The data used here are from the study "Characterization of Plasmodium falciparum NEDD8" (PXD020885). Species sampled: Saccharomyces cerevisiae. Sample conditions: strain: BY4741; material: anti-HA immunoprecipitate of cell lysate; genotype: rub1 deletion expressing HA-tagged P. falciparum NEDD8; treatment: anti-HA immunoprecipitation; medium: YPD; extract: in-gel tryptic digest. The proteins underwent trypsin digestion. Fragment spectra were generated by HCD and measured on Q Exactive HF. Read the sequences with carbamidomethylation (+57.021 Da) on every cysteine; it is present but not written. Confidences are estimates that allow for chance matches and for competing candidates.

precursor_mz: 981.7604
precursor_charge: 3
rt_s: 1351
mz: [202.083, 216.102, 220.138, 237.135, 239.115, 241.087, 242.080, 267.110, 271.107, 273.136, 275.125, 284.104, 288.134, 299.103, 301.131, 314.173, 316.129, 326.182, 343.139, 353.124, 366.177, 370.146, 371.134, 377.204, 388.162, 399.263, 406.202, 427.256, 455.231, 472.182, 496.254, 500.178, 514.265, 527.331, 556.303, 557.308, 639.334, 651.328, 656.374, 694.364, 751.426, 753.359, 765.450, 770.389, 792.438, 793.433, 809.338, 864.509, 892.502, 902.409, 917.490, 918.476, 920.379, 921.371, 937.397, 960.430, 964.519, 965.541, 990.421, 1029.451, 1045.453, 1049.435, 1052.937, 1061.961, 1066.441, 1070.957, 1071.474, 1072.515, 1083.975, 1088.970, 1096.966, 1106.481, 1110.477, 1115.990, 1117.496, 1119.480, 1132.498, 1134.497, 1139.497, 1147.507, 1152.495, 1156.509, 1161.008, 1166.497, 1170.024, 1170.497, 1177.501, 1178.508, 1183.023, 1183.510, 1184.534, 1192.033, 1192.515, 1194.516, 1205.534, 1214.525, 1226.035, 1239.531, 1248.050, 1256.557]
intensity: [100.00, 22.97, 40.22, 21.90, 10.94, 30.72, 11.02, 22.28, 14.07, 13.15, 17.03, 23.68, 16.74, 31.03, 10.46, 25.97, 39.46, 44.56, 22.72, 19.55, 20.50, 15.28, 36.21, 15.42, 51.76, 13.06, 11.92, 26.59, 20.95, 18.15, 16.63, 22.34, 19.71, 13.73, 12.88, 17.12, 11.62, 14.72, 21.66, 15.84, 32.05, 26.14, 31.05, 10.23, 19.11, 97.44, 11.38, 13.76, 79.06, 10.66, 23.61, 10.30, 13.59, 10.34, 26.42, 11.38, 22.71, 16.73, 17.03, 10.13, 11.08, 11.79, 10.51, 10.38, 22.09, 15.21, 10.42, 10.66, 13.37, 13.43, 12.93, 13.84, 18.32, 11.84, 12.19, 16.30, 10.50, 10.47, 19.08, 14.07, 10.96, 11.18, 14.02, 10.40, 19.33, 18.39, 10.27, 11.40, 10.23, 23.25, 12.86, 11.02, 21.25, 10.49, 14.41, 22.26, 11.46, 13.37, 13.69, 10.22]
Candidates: {"SNWEAGNTFTCSVLHEGLHNHHTEK + a potassium ion in place of a proton (+37.956 Da) (site open)": 0.40}
Precursor neutral mass: 2942.259 Da
Interpreted peaks:
- 202.08: b2
- 370.15: b3-H2O
- 371.13: b3-NH3
- 377.20: y3
- 388.16: b3
- 496.25: y4-H2O
- 500.18: b4-NH3
- 514.27: y4
- 651.33: y5
- 902.41: y7
- 960.43: y16-NH3²⁺
- 1072.52: y9
- 1083.98: y18-H2O²⁺
- 1170.02: y20-NH3²⁺
- 1178.51: y20²⁺
- 1205.53: y21-NH3²⁺
- 1239.53: y10